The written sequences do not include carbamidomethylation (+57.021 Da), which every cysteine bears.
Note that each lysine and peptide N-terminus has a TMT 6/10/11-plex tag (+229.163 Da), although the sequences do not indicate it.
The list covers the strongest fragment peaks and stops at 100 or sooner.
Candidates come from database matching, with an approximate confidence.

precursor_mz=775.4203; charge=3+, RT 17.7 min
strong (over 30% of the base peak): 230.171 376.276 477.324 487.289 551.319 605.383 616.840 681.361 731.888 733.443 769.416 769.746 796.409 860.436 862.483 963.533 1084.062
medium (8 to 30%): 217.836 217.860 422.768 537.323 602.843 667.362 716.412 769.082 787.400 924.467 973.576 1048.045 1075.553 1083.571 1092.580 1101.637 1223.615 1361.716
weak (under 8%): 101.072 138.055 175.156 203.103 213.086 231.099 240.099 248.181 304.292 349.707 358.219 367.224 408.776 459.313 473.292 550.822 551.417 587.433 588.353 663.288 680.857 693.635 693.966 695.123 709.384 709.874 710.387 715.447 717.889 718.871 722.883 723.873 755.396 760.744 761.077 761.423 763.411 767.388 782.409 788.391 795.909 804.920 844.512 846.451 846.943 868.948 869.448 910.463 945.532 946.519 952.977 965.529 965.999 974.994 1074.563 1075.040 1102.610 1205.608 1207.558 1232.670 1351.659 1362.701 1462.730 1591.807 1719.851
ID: KQEEQMETEQQTK (prob. 99%)
Elemental formula: C89[13C]12H169N22[15N]3O34S | Calculated mass: 2323.2298 Da | Precursor mass error: +4.0 ppm | Matched intensity: 74% | Cleavages seen: 11 of 12 | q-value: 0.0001 | Source protein: PC4 and SFRS1-interacting protein (Psip1, Q812D1) | Organism: Rattus norvegicus | Measured neutral mass: 2323.239 Da | Stretches of unproven order: Q2-E3
Fragment matches: 101.072 [immonium Q]; 203.103 [int(ET-CO)]; 213.086 [int(ET-H2O)]; 230.171 [intact tag]; 231.099 [int(ET)]; 358.219 [y4-H2O++]; 367.224 [y4++]; 376.276 [y1+]; 422.768 [b3++]; 459.313 [y2-H2O+]; 477.324 [y2+]; 487.289 [b4++]; 551.319 [b5++]; 587.433 [b1+]; 588.353 [y3-NH3+]; 605.383 [y3+]; 616.840 [b6++]; 681.361 [b7++]; 716.412 [y4-NH3+]; 722.883 [b8-H2O++]; 731.888 [b8++]; 733.443 [y4+]; 769.416 [precursor-H2O+++]; 769.746 [precursor-NH3+++]; 787.400 [b9-H2O++]; 796.409 [b9++]; 860.436 [b10++]; 862.483 [y5+]; 924.467 [b11++]; 945.532 [y6-H2O+]; 963.533 [y6+]; 973.576 [b4+]; 974.994 [b12++]; 1074.563 [y7-H2O+]; 1075.553 [y7-NH3+]; 1092.580 [y7+]; 1101.637 [b5+]; 1205.608 [y8-H2O+]; 1223.615 [y8+]; 1232.670 [b6+]; 1361.716 [b7+]; 1591.807 [b9+]; 1719.851 [b10+]

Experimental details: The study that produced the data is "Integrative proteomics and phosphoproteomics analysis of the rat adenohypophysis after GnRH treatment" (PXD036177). Sample species: Rattus norvegicus. Sample conditions: material: adenohypophysis; multiplexed conditions: negative control and GnRH (gonadorelin) treated. Digestion: trypsin. Which instrument and fragmentation? Q Exactive HF and HCD.